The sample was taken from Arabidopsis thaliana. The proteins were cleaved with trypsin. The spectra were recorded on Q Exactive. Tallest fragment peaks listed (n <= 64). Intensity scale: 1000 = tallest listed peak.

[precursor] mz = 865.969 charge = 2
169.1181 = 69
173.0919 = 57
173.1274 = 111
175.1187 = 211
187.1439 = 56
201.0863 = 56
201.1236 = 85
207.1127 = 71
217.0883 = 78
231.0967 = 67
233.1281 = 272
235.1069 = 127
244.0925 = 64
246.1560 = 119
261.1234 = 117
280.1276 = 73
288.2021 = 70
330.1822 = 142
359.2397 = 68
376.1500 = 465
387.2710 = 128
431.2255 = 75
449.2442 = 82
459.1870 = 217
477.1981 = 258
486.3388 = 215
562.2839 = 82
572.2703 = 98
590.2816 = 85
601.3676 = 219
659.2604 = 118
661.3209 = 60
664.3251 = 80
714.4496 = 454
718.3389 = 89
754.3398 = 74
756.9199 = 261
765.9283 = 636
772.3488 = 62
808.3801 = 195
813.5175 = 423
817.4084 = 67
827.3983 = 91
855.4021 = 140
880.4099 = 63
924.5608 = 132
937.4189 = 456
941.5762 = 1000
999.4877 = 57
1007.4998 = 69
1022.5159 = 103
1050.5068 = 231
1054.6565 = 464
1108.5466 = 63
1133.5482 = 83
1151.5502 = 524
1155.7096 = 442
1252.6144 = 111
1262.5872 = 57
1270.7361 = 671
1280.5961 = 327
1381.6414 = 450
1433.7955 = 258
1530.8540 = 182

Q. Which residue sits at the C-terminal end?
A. It is arginine (R).

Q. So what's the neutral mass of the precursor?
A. 1729.923 Da. Working: subtract the proton mass 1.00728 from the m/z, then multiply by 2.

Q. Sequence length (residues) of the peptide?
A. 15 residues.

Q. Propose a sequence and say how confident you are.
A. EAPYDTIQVLDVVLR [secure, 99%]

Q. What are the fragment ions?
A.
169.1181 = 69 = ?
173.0919 = 57 = a2
173.1274 = 111 = ?
175.1187 = 211 = y1
187.1439 = 56 = ?
201.0863 = 56 = b2
201.1236 = 85 = ?
207.1127 = 71 = ?
217.0883 = 78 = ?
231.0967 = 67 = ?
233.1281 = 272 = int(PY-CO)
235.1069 = 127 = ?
244.0925 = 64 = ?
246.1560 = 119 = ?
261.1234 = 117 = int(PY)
280.1276 = 73 = b3-H2O
288.2021 = 70 = y2
330.1822 = 142 = ?
359.2397 = 68 = ?
376.1500 = 465 = int(PYD)
387.2710 = 128 = y3
431.2255 = 75 = ?
449.2442 = 82 = ?
459.1870 = 217 = ?
477.1981 = 258 = int(PYDT)
486.3388 = 215 = y4
562.2839 = 82 = ?
572.2703 = 98 = ?
590.2816 = 85 = int(PYDTI)
601.3676 = 219 = y5
659.2604 = 118 = b6-H2O
661.3209 = 60 = ?
664.3251 = 80 = ?
714.4496 = 454 = y6
718.3389 = 89 = int(PYDTIQ)
754.3398 = 74 = ?
756.9199 = 261 = y13-H2O++
765.9283 = 636 = y13++
772.3488 = 62 = b7-H2O
808.3801 = 195 = ?
813.5175 = 423 = y7
817.4084 = 67 = ?
827.3983 = 91 = ?
855.4021 = 140 = ?
880.4099 = 63 = ?
924.5608 = 132 = ?
937.4189 = 456 = ?
941.5762 = 1000 = y8
999.4877 = 57 = ?
1007.4998 = 69 = ?
1022.5159 = 103 = ?
1050.5068 = 231 = ?
1054.6565 = 464 = y9
1108.5466 = 63 = ?
1133.5482 = 83 = ?
1151.5502 = 524 = ?
1155.7096 = 442 = y10
1252.6144 = 111 = ?
1262.5872 = 57 = ?
1270.7361 = 671 = y11
1280.5961 = 327 = ?
1381.6414 = 450 = ?
1433.7955 = 258 = y12
1530.8540 = 182 = y13

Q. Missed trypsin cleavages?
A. None were missed.

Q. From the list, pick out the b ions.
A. b2.

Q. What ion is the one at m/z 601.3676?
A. m/z 601.3676 is y5: the last 5 residues (DVVLR), charge 1+.

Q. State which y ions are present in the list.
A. y1, y2, y3, y4, y5, y6, y7, y8, y9, y10, y11, y12 and y13.